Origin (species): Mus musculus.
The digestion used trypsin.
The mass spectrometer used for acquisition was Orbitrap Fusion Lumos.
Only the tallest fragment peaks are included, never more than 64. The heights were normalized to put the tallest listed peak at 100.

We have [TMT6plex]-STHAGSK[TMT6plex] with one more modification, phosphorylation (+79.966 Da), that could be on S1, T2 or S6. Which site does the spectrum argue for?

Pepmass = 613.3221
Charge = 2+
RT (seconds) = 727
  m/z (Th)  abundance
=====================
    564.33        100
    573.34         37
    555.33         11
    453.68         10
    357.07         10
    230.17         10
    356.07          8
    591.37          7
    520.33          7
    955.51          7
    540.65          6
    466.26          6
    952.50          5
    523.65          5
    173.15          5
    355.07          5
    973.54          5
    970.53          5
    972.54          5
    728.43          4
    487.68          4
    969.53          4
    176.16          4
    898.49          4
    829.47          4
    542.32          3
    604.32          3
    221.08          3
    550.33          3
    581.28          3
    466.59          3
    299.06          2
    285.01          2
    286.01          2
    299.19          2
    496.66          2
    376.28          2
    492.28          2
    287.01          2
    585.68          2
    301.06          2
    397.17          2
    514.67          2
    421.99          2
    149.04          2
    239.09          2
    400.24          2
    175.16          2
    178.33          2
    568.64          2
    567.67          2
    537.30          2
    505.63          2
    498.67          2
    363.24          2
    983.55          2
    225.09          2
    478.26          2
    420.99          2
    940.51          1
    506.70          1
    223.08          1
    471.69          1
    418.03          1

Putting the modification on S1 matches b1 at 397.17 and y6 at 829.47; putting it on T2 does not. The assignment to S1 agrees with y3 at 520.33, y4 at 591.37 and y5 at 728.43, while the assignment to S6 does not. The modified site is S1, giving [TMT6plex]-S[Phospho]THAGSK[TMT6plex].

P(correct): 99%
Peak assignments:
376.28: y1
520.33: y3
591.37: y4
728.43: y5
829.47: y6
397.17: b1
400.24: b2-H3PO4
537.30: b3-H3PO4
564.33: precursor-H3PO4^2+
604.32: precursor-H2O^2+
230.17: intact tag